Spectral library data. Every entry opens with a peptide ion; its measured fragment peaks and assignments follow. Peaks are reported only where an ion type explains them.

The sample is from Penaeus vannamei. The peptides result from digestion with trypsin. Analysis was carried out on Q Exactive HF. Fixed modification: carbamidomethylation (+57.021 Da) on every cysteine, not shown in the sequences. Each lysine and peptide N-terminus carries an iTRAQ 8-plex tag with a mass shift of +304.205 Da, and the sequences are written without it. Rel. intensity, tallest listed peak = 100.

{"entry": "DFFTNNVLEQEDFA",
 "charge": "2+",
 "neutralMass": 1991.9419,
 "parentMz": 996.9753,
 "mz_values": [101.071,102.056,237.123,355.124,371.191,373.135,420.233,539.308,567.303,686.379,714.371,797.403,815.423,929.463,1015.508,1043.503,1114.574,1125.552,1142.573,1255.654,1384.703],
 "intensity_values": [15,10,31,27,11,26,87,12,39,15,46,10,17,32,10,100,18,12,71,33,18],
 "ann": ["Q immonium","E immonium","y2","int(QED-H2O)","int(LEQ)","int(QED)","b1","a2","b2","a3","b3","b4-H2O","b4","b5","a6","b6","a7","b7-NH3","b7","b8","b9"]}
Match confidence: 0.99

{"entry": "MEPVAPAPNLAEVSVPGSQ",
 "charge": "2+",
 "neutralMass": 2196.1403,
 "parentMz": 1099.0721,
 "mz_values": [147.076,155.081,169.134,197.128,212.103,216.098,217.082,234.108,242.113,273.118,291.130,325.188,370.172,371.155,380.194,388.182,396.225,436.249,487.253,493.277,525.267,564.313,565.288,662.343,761.413,832.448,1000.539,1211.635],
 "intensity_values": [11,9,9,12,13,7,3,16,18,3,7,7,11,3,6,100,11,7,4,5,7,4,21,4,13,35,29,6],
 "ann": ["y1","int(PG)","int(PV-CO)","int(PV)","int(PN)","y2-H2O","y2-NH3","y2","int(PGS)","y3-H2O","y3","int(PNL)","y4-H2O","y4-NH3","int(PAPN)","y4","int(APNL)","b1","y5","int(PAPNL)","int(PNLAE)","int(PAPNLA)","b2","b3","b4","b5","b7","b9"]}
Match confidence: 0.99